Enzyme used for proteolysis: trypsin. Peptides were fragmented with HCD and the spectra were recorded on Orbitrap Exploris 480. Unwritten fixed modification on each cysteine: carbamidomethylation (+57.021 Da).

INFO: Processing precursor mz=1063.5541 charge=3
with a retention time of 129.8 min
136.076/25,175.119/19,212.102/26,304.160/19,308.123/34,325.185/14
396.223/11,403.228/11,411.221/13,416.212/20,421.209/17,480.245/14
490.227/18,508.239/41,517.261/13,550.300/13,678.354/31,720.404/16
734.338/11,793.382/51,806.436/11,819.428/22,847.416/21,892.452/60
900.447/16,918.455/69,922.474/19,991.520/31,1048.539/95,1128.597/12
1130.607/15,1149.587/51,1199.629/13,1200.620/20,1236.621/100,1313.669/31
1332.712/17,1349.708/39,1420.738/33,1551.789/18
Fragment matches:
y1 175.119
y2 304.160
y3 403.228
y4 550.300
y5 678.354
y6 793.382
y7 892.452
y8 991.520
y9 1048.539
y10 1149.587
y11 1236.621
y12 1349.708
y13 1420.738
y14 1551.789
b3 308.123
b4 421.209
b5 508.239
b7 734.338
b8 847.416
b9 918.455
b11 1128.597
b12 1199.629
b13 1313.669
b5-H2O 490.227
b9-H2O 900.447
a5 480.245
a8 819.428
NP internal 212.102
PNL internal 325.185
PIAN internal 396.223
PELA internal 411.221
imm(Y) 136.076
Proposed sequence: SGYLSPELAPIANPNLMALSTGVVDQFVER [about even, 50%]; SGYLSPELAPLANPNLMALSTGVVDQFVER [about even, 50%]
The sequence fits with Ile and with Leu.